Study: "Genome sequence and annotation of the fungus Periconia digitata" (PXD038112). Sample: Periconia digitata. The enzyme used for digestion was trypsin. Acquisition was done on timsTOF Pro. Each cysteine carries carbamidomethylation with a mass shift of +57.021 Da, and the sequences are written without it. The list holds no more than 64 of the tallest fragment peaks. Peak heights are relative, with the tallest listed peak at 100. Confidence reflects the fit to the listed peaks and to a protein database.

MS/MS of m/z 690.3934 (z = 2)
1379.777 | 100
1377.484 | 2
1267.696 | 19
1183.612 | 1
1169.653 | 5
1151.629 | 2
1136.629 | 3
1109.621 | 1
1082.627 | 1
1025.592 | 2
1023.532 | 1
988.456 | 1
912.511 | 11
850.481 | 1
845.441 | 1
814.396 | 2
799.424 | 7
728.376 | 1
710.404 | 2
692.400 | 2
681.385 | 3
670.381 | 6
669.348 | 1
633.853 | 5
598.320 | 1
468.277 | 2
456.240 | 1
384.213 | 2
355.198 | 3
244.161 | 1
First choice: LPSGLLEGQQLPK
Probability: 0.99
Molecular formula: C62H106N16O19
Theoretical neutral mass: 1378.7820 Da
Error: -7.1 ppm
Intensity explained: 81%
Backbone bonds with an ion: 9 of 12
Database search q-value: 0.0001
Source protein: Phosphoribosylaminoimidazole-succinocarboxamide synthase (PDIGIT_LOCUS8902, A0A9W4UJ45)
Residues: 226-238
Species: Periconia digitata
Order taken from the database: G8-Q10, P12-K13
Annotated peaks:
244.161	y_2
355.198	b_4
468.277	b_5
633.853	y_12(2+)
670.381	y_6
681.385	precursor-H2O(2+)
692.400	b_7-H2O
710.404	b_7
799.424	y_7
912.511	y_8
1023.532	b_10
1025.592	y_9
1082.627	y_10
1136.629	b_11
1151.629	y_11-H2O
1169.653	y_11
1379.777	precursor